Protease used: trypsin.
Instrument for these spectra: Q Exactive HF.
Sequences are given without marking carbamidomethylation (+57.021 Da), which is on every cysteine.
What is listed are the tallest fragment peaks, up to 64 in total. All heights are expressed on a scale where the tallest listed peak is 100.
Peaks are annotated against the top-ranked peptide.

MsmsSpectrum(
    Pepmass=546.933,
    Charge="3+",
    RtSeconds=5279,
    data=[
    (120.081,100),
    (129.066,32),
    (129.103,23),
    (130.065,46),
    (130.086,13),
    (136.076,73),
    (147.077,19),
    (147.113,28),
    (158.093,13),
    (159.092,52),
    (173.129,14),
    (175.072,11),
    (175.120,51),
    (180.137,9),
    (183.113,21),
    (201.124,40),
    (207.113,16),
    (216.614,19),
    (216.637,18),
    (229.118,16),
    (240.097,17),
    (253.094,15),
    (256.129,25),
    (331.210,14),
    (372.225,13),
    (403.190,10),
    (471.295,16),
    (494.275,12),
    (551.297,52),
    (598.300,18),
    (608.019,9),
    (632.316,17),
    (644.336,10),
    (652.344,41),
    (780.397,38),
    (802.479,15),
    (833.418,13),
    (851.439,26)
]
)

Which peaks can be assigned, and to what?
internal AG (129.066), imm. Y (136.076), a2 (147.077), y1-NH3 (158.093), imm. W (159.092), b2 (175.072), y1 (175.120), internal VE-CO (201.124), internal VE (229.118), b3-H2O (256.129), y3 (331.210), y4 (494.275), y5 (551.297), y6 (652.344), y8 (780.397), y9 (851.439)

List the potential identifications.
  SSVEQWAAGATGYGVR (confident)

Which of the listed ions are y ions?
y1, y3, y4, y5, y6, y8 and y9.

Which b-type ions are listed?
b2.

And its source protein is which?
Peptidase B (pepB, B4EZU1, Proteus mirabilis), residues 405 to 420.